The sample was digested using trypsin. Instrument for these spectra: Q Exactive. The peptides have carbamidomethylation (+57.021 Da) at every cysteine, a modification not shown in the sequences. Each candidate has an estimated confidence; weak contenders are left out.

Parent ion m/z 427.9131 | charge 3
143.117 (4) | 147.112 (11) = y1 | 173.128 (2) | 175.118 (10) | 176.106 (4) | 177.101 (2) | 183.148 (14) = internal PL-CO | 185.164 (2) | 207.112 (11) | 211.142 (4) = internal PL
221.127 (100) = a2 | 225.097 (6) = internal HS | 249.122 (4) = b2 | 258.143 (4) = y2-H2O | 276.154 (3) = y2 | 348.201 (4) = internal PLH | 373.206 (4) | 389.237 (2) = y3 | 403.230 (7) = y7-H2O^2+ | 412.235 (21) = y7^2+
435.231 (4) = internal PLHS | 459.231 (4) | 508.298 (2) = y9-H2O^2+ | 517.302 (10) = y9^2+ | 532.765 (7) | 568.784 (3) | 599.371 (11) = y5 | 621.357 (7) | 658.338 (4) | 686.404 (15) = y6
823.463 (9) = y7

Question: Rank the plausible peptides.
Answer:
#1 TFPLHSPIIEK (0.99)

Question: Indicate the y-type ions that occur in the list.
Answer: y1, y2, y3, y5, y6, y7 and y9.

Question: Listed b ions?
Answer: b2.